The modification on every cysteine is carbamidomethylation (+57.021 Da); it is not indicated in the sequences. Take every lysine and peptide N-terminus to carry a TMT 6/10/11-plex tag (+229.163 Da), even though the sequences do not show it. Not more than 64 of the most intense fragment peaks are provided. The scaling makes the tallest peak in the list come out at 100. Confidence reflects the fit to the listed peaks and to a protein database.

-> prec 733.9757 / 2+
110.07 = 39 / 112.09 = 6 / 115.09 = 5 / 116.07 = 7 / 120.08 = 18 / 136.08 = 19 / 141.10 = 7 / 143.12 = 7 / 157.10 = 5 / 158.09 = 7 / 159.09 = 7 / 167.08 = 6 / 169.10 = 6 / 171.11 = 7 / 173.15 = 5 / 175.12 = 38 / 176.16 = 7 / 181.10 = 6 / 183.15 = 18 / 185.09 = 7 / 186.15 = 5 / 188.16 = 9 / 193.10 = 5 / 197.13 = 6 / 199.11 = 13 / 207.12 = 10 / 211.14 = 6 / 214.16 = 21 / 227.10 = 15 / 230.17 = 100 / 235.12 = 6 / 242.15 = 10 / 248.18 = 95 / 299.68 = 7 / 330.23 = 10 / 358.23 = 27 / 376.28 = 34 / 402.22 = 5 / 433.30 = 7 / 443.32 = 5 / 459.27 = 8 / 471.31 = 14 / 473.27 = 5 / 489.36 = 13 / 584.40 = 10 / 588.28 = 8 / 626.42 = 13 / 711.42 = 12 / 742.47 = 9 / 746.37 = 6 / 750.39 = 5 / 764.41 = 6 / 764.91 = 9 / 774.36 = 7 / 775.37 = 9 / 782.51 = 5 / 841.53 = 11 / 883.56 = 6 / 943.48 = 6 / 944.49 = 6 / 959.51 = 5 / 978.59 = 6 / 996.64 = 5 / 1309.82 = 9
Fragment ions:
376.28 → y1 +K
489.36 → y2 +L
626.42 → y3 +H
782.51 → y5 +GV
883.56 → y6 +T
996.64 → y7 +L
358.23 → b1 +Q
471.31 → b2 +I
584.40 → b3 +L
742.47 → b5 +TG
841.53 → b6 +V
978.59 → b7 +H
330.23 → a1
443.32 → a2
110.07 → immonium H
230.17 → whole tag
Peptide call: QILTGVHLK [near certain, 99%]
Modified residues: only the fixed ones | Calculated mass: 1465.9386 Da | Precursor error: -1.2 ppm | Explained intensity: 38% | Bond coverage: 8 of 8 | Neutral mass: 1465.937 Da | Stretches of unproven order: none

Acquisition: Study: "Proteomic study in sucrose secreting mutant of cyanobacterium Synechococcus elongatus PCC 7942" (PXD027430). The analysed material came from Synechococcus elongatus PCC 7942 = FACHB-805. The sample: strain: PCC 7942. The protein sample was treated with trypsin for digestion. Measurements were performed with Q Exactive HF as the instrument.